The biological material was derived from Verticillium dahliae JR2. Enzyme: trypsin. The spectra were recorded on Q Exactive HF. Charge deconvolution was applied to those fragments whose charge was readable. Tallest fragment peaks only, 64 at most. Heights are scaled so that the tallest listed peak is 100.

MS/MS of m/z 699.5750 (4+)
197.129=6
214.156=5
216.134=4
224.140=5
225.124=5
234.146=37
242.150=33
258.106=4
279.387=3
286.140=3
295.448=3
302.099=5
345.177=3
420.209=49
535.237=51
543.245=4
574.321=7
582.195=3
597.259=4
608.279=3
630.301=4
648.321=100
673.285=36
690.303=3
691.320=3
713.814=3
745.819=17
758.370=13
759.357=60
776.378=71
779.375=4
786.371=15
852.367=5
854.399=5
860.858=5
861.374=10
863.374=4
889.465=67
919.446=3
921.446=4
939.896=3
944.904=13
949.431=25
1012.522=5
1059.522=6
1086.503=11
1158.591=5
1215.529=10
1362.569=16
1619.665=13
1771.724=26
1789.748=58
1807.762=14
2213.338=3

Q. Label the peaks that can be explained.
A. y6+ (648.321); y7+ (776.378); y8+ (889.465); y7-NH3+ (759.357); b15-H2O+ (1789.748); y5+ (535.237); y4+ (420.209); y2+ (234.146); b6+ (673.285); IQ internal (242.150); b8+ (949.431); b12++ (745.819); b11+ (1362.569); b7+ (786.371); b15+ (1807.762); b16-H2O++ (944.904); y7-H2O+ (758.370); b13+ (1619.665); b9+ (1086.503); b10+ (1215.529); b14-NH3++ (852.367); IQ-CO internal (214.156); DGE internal (302.099); y11-H2O+ (1158.591); b14++ (860.858); y6-H2O+ (630.301); a8+ (921.446); QE internal (258.106); y2-H2O+ (216.134); b10++ (608.279); LDG internal (286.140); y3-H2O+ (345.177)

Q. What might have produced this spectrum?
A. TREGNDLYHEM(ox)QETSVIQLDGESK
Estimated confidence: secure

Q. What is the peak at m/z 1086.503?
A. m/z 1086.503 is labelled b9+, which refers to the first 9 residues (TREGNDLYH), charge 1+.

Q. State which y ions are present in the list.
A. y2, y4, y5, y6, y7 and y8.